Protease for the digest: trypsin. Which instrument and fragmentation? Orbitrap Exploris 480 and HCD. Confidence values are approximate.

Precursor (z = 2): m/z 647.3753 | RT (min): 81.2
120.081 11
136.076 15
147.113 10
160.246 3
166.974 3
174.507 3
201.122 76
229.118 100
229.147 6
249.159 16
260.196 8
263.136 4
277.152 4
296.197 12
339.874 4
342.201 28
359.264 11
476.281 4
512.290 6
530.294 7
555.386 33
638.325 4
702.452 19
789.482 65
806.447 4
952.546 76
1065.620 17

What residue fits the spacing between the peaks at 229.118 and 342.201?
The residue mass of leucine or isoleucine (L/I) is 113.084, which matches the gap of 113.083.

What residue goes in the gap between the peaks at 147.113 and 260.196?
With a residue mass of 113.084, leucine or isoleucine (L/I) matches the gap of 113.083.

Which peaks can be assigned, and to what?
147.113 y1 +K | 260.196 y2 +I | 359.264 y3 +V | 555.386 y5 +PV | 702.452 y6 +F | 789.482 y7 +S | 952.546 y8 +Y | 229.118 b2 +DL | 342.201 b3 +L | 201.122 a2 | 249.159 internal-LY-CO | 277.152 internal-LY | 296.197 internal-PVV | 120.081 immonium F | 136.076 immonium Y

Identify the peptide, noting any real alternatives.
* DLLYSFPVVIK (99%)

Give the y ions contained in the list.
y1, y2, y3, y5, y6, y7 and y8.